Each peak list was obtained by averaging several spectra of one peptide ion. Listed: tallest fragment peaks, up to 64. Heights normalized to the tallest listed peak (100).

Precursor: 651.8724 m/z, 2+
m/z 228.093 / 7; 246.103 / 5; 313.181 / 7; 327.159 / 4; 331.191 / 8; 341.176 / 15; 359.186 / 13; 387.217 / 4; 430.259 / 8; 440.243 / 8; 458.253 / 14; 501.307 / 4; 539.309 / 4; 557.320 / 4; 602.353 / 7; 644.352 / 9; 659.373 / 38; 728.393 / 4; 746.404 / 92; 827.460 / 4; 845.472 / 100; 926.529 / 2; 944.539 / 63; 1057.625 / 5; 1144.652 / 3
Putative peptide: ASSIVVSGTNVIR
Probability correct: 99%
Bond coverage: 8 of 12 | Residues the ladder does not order: A1-S2, N10-R13
Fragment annotation: 228.09 = b3-18, 246.10 = b3, 331.19 = a4, 341.18 = b4-18, 359.19 = b4, 387.22 = int SSIV, 430.26 = a5, 440.24 = b5-18, 458.25 = b5, 501.31 = y4, 539.31 = b6-18, 557.32 = b6, 602.35 = y5, 644.35 = b7, 659.37 = y6, 728.39 = y7-18, 746.40 = y7, 827.46 = y8-18, 845.47 = y8, 926.53 = y9-18, 944.54 = y9, 1057.63 = y10, 1144.65 = y11

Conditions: The specimen is from Zea mays. The fragmentation method was CID.